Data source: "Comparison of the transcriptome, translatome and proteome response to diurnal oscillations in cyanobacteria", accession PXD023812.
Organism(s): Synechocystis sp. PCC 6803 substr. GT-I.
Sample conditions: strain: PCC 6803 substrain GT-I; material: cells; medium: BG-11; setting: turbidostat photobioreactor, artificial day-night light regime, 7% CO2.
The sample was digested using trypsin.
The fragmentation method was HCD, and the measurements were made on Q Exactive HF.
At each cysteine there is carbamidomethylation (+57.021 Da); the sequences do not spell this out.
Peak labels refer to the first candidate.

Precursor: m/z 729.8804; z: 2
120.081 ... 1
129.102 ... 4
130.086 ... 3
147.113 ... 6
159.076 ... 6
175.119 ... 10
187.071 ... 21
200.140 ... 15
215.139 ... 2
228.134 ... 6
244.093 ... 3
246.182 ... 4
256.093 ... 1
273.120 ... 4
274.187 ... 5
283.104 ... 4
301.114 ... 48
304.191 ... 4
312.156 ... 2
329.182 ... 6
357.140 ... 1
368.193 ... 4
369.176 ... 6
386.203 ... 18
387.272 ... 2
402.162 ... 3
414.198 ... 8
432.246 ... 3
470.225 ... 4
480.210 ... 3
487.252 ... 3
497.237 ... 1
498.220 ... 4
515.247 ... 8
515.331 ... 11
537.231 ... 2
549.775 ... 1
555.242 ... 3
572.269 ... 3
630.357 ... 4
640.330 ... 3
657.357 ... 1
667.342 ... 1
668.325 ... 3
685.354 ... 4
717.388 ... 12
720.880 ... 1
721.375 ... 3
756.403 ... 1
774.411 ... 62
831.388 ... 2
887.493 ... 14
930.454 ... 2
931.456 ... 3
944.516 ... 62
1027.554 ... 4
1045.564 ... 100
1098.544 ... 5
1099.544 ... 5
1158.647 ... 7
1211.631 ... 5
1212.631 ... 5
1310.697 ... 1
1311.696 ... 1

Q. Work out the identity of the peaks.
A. y1 175.119 | y2 274.187 | y3 387.272 | y4 515.331 | y5 630.357 | y6 717.388 | y7 774.411 | y8 887.493 | y9 944.516 | y10 1045.564 | y11 1158.647 | b2 187.071 | b3 301.114 | b4 414.198 | b5 515.247 | b6 572.269 | b7 685.354 | y7-H2O 756.403 | y10-H2O 1027.554 | b3-H2O 283.104 | b5-H2O 497.237 | b5-NH3 498.220 | b6-NH3 555.242 | b7-H2O 667.342 | b7-NH3 668.325 | a2 159.076 | a3 273.120 | a4 386.203 | a5 487.252 | a7 657.357 | parent-H2O²⁺ 720.880 | parent-NH3²⁺ 721.375 | internal NI-CO 200.140 | internal IT 215.139 | internal NI 228.134 | internal EN 244.093 | internal NIT 329.182

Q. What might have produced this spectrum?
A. {"GENITGLGSDQIVR": "99%"}

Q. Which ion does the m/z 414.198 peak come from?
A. That peak, m/z 414.198, is b4: the first 4 residues (GENI), charge 1+.

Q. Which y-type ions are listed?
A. y1, y2, y3, y4, y5, y6, y7, y8, y9, y10 and y11.